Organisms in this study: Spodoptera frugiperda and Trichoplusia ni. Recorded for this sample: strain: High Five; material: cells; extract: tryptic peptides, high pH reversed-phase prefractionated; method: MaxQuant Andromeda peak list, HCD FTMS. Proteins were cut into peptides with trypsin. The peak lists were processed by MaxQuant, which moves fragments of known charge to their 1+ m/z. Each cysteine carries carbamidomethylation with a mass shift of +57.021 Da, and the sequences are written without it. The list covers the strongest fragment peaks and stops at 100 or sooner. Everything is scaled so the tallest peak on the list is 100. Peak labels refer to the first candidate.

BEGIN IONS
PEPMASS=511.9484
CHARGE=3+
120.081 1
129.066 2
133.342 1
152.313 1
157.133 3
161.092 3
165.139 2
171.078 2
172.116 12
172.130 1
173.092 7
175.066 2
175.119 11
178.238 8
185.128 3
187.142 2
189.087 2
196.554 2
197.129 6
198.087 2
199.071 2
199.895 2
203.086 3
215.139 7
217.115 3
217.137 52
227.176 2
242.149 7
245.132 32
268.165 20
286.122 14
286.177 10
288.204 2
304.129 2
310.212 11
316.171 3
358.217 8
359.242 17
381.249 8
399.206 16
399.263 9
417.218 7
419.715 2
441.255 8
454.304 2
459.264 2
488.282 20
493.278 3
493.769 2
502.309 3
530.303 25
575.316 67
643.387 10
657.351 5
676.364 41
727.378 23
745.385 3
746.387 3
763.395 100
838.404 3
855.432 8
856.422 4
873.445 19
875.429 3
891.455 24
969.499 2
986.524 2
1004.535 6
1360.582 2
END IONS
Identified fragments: 157.133: internal AL-CO, 161.092: internal ST-CO, 171.078: internal ST-H2O, 173.092: internal TA, 175.119: y1, 185.128: internal AL, 189.087: internal ST, 197.129: internal LT-H2O, 215.139: internal LT, 217.137: a2, 227.176: internal LL, 242.149: internal LQ, 245.132: b2, 268.165: internal LTA-H2O, 286.177: internal LTA, 288.204: y2, 358.217: b3, 359.242: y3, 399.263: internal LLTA, 441.255: b4-H2O, 459.264: b4, 488.282: y4, 493.769: y9-H2O^2, 502.309: a5, 530.303: b5, 575.316: y5, 643.387: b6, 676.364: y6, 745.385: y7-H2O, 763.395: y7, 873.445: y8-H2O, 891.455: y8, 986.524: y9-H2O, 1004.535: y9
Putative IDs: {"MLLTALQSTSEALR": "99%"}
PTMs: none
Theoretical neutral mass: 1532.8232 Da
Intensity explained: 76%
Backbone bonds with an ion: 12 of 13
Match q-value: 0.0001
Taxon: Trichoplusia ni
Observed mass: 1532.823 Da